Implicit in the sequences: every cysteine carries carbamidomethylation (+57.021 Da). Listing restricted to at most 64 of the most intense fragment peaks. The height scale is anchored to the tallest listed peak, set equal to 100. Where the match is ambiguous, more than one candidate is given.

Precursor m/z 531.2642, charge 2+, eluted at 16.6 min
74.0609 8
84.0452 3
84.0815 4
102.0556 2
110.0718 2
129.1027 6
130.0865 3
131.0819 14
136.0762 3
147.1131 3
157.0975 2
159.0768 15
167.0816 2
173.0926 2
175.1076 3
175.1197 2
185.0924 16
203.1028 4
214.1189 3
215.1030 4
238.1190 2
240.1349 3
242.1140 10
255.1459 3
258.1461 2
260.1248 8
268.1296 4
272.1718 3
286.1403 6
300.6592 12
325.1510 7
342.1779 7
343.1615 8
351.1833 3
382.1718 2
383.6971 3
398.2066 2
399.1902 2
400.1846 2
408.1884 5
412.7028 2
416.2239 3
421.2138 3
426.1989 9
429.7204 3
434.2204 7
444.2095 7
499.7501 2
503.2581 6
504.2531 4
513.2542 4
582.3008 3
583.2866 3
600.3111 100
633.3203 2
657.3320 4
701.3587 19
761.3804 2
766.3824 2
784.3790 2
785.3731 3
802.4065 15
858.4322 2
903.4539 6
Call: SATTTPSGSPR
Confidence: 0.99
Other contenders: -
Elemental formula: C42H72N14O18
Monoisotopic mass: 1060.5149 Da
Intensity explained: 75%
Bonds covered: 8 of 10
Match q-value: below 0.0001
Species: Mus musculus
Observed mass: 1060.514 Da
Assignments:
74.0609 8 immonium T
84.0452 3 ?
84.0815 4 ?
102.0556 2 ?
110.0718 2 ?
129.1027 6 ?
130.0865 3 ?
131.0819 14 a2
136.0762 3 ?
147.1131 3 ?
157.0975 2 internal PS-28
159.0768 15 b2
167.0816 2 internal PS-18
173.0926 2 internal AT
175.1076 3 internal TT-28
175.1197 2 y1
185.0924 16 internal PS
203.1028 4 internal TT
214.1189 3 ?
215.1030 4 ?
238.1190 2 ?
240.1349 3 ?
242.1140 10 b3-18
255.1459 3 y2-17
258.1461 2 ?
260.1248 8 b3
268.1296 4 internal TPS-18
272.1718 3 y2
286.1403 6 internal TPS
300.6592 12 y6(2+)
325.1510 7 ?
342.1779 7 y3-17
343.1615 8 b4-18
351.1833 3 y7(2+)
382.1718 2 ?
383.6971 3 ?
398.2066 2 ?
399.1902 2 ?
400.1846 2 ?
408.1884 5 ?
412.7028 2 ?
416.2239 3 y4
421.2138 3 ?
426.1989 9 internal PSGSP
429.7204 3 ?
434.2204 7 ?
444.2095 7 b5-18
499.7501 2 ?
503.2581 6 y5
504.2531 4 ?
513.2542 4 ?
582.3008 3 y6-18
583.2866 3 y6-17
600.3111 100 y6
633.3203 2 ?
657.3320 4 ?
701.3587 19 y7
761.3804 2 ?
766.3824 2 ?
784.3790 2 ?
785.3731 3 y8-17
802.4065 15 y8
858.4322 2 ?
903.4539 6 y9

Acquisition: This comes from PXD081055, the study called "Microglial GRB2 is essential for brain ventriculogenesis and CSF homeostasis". Taxon: Mus musculus. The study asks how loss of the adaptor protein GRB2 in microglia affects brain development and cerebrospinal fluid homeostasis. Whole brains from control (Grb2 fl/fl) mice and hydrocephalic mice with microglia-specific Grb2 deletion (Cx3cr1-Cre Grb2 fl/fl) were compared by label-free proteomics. Whole brain lysed in RIPA, reduced, alkylated, chloroform/methanol precipitated, LysC/trypsin digested, C18 desalted; nanoLC (nanoACQUITY C18, 180 min gradient) on Q Exactive Plus, data-dependent top-20 HCD, label-free quantification. The sample: material: whole brain; genotype: wild type (Grb2 fl/fl control). The proteins were cleaved with trypsin. Acquired on Q Exactive Plus with HCD.